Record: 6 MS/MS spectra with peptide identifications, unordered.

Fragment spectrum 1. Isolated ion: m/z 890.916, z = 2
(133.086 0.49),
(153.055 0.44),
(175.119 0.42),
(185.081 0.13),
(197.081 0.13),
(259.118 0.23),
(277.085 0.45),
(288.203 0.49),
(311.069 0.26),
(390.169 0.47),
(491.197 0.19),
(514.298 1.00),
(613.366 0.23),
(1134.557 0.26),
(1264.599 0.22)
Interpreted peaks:
175.12  y1
277.09  b2
288.20  y2
390.17  b3
514.30  y4
613.37  y5
1134.56  y9
Interpretation: M[Oxidation]ELQEENMFVPEIR (almost certain)
Backbone bonds with an ion: 7 of 13; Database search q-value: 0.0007; Taxon: Rattus norvegicus

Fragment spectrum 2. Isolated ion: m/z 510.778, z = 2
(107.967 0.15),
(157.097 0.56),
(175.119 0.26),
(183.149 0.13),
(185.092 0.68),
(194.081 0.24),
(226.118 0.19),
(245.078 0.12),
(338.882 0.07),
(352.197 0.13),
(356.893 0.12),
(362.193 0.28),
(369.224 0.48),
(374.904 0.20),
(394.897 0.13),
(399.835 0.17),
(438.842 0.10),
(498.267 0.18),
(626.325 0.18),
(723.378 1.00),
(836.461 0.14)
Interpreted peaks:
157.10  a2
175.12  y1
185.09  b2
226.12  int PQ
352.20  y3-NH3
362.19  y6++
369.22  y3
498.27  y4
626.33  y5
723.38  y6
836.46  y7
Interpretation: SPLPQEPPR (almost certain)
Backbone bonds with an ion: 6 of 8; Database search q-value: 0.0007

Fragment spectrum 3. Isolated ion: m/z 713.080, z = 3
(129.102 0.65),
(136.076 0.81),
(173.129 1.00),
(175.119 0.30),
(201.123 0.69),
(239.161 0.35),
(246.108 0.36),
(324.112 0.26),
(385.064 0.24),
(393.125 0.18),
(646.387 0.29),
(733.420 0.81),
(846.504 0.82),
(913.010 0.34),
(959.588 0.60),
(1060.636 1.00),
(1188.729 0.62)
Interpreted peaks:
136.08  imm(Y)
173.13  a2
175.12  y1
201.12  b2
246.11  int SGT
646.39  y6
733.42  y7
846.50  y8
959.59  y9
1060.64  y10
1188.73  y11
Interpretation: LSISGTYNLKTLLSSLGITR (highly likely)
Backbone bonds with an ion: 8 of 19; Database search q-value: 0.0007; Taxon: Rattus norvegicus

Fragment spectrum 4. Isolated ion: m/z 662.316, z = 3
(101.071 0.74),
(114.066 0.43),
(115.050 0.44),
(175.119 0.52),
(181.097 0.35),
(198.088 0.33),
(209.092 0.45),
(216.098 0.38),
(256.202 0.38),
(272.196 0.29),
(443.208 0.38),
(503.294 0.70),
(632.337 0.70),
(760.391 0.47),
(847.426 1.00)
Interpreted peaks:
101.07  imm(Q)
115.05  int GG
175.12  y1
181.10  a2
198.09  int SQ-H2O
209.09  b2
216.10  int SQ
503.29  y4
632.34  y5
760.39  y6
847.43  y7
Interpretation: [Gln->pyro-Glu]-QPSSQQGTVGGQSQESQLR (highly likely)
Backbone bonds with an ion: 6 of 18; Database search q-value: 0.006

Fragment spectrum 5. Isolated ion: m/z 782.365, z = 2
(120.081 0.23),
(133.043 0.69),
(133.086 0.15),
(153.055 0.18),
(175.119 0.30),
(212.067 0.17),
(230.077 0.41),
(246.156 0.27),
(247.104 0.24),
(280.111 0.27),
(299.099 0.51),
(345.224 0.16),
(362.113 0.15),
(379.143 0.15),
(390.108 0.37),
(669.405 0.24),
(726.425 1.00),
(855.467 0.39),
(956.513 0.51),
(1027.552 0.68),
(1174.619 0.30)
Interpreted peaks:
120.08  imm(F)
133.04  imm(C(cam))
175.12  y1
212.07  b2-H2O
230.08  b2
246.16  y2
345.22  y3
362.11  a3
379.14  int C[Carbamidomethyl]FA
390.11  b3
669.41  y6
726.43  y7
855.47  y8
956.51  y9
1027.55  y10
1174.62  y11
Interpretation: DNC[Carbamidomethyl]FATEGPNLVAR (almost certain)
Backbone bonds with an ion: 10 of 13; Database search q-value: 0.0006; Taxon: Rattus norvegicus

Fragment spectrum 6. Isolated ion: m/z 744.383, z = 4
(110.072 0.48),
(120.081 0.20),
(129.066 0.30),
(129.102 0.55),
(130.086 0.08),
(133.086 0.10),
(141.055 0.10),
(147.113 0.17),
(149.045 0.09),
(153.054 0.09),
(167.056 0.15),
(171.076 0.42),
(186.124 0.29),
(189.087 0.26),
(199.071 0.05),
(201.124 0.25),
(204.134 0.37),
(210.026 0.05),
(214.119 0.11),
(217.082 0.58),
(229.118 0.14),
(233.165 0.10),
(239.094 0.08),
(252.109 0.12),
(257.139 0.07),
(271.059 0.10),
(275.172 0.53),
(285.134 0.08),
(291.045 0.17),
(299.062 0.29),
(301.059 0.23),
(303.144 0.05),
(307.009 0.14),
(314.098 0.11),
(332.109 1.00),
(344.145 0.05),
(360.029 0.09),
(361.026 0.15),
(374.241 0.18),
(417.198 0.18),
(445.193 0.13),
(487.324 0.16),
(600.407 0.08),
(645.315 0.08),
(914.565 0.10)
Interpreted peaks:
110.07  imm(H)
120.08  imm(F)
129.07  int AG
129.10  y1-H2O
130.09  y1-NH3
147.11  y1
186.12  y2-H2O
189.09  a2
199.07  b2-H2O
201.12  int DI-CO
204.13  y2
214.12  int NV
217.08  b2
229.12  int DI
252.11  int HN
257.14  int FH-CO
275.17  y3
285.13  int FH
314.10  b3-H2O
332.11  b3
344.15  int DDI
374.24  y4
417.20  a4
445.19  b4
487.32  y5
600.41  y6
914.57  y9
Interpretation: TDDIIFFHNVNVDESGKETNVILVAGK (highly likely)
Backbone bonds with an ion: 10 of 26; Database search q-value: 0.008; Taxon: Rattus norvegicus

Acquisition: The material is from Rattus norvegicus. Proteins were proteolysed with trypsin.